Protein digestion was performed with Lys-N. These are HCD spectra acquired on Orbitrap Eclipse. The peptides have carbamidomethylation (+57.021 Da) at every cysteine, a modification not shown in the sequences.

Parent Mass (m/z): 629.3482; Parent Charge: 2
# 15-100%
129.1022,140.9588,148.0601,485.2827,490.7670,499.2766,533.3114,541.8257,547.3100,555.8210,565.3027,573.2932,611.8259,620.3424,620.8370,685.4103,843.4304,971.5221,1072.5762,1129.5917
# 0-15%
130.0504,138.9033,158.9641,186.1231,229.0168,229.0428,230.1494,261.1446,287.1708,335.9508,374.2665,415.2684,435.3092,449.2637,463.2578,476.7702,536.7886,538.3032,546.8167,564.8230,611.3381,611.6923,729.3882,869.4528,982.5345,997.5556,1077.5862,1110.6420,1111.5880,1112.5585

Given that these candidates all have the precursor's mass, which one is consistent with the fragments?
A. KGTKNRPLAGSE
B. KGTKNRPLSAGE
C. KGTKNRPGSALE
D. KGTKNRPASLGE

Candidate C: KGTKNRPGSALE. Ion matches (b and y): 15 for A, 15 for B, 18 for C and 15 for D.

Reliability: high
Peaks accounted for: 130.0504 y1-H2O | 148.0601 y1 | 186.1231 b2 | 230.1494 internal-TK | 261.1446 y2 | 287.1708 b3 | 415.2684 b4 | 490.7670 b10-NH3++ | 499.2766 b10++ | 536.7886 y10++ | 546.8167 b11-H2O++ | 547.3100 b11-NH3++ | 555.8210 b11++ | 565.3027 y11++ | 573.2932 y6 | 620.3424 parent-H2O++ | 620.8370 parent-NH3++ | 685.4103 b6 | 729.3882 y7 | 843.4304 y8 | 971.5221 y9 | 997.5556 b10 | 1072.5762 y10 | 1110.6420 b11 | 1111.5880 y11-H2O | 1112.5585 y11-NH3 | 1129.5917 y11